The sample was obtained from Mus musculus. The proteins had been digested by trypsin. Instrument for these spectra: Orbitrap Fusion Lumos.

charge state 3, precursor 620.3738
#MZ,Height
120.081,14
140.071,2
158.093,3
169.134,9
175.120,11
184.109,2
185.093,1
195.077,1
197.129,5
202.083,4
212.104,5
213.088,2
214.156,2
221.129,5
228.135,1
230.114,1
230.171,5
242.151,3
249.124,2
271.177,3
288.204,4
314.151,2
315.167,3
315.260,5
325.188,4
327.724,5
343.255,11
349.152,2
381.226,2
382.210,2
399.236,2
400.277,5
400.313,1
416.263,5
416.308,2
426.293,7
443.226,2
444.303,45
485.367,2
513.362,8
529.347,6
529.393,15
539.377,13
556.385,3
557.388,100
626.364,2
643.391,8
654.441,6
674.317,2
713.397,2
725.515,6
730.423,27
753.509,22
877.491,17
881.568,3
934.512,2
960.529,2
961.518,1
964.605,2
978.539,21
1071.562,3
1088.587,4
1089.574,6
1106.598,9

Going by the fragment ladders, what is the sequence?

Neutral mass 1858.100 Da (precursor m/z 620.3738, 3+).

Series: y; read from: C-terminus; start: water plus a proton (19.018):
y1 175.120: +156.102 = R
y2 288.204: +113.084 = L/I
y3 416.263: +128.059 = Q
y4 529.347: +113.084 = L/I
y5 643.391: +114.044 = N
y6 730.423: +87.032 = S
y7 877.491: +147.068 = F
y8 978.539: +101.048 = T
y9 1106.598: +128.059 = Q
What is left from the last y ion to MH+: 752.51 = a gap (residues unknown)

With a proton (1.007) as the starting point, the b ladder from the N-terminus reads:
b1 343.255: +342.248 = L/I with the terminal +229.16
b2 444.303: +101.048 = T
b3 557.388: +113.085 = L/I
b4 654.441: +97.053 = P
b5 753.509: +99.068 = V
b6 881.568: +128.059 = Q

The spectrum is assigned to (tmt)-ITIPVQTFSNLQIR, calculated mass 1858.088 Da. Telling L from I takes more than these masses.

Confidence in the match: 0.99
Explained peaks:
b3 557.388
b2 444.303
y6 730.423
b5 753.509
y8 978.539
y7 877.491
a3 529.393
immonium F 120.081
b3-H2O 539.377
y1 175.120
b1 343.255
y9 1106.598
int PV-CO 169.134
y5 643.391
b2-H2O 426.293
y9-NH3 1089.574
y4 529.347
b4 654.441
a5 725.515
int TF-CO 221.129
tag ion 230.171
y3 416.263
int PV 197.129
int QT-H2O 212.104
a1 315.260
int PVQ 325.188
int SN 202.083
y9-H2O 1088.587
y2 288.204
int SNL 315.167
int LQ 242.151
b6 881.568
y1-NH3 158.093
y2-NH3 271.177
y3-NH3 399.236
int LQ-CO 214.156
y5-NH3 626.364
int TF 249.124
a2 416.308
int FSN 349.152
y6-NH3 713.397
int SNLQ 443.226
b7-H2O 964.605
y8-H2O 960.529
int VQ 228.135
y8-NH3 961.518
int QT 230.114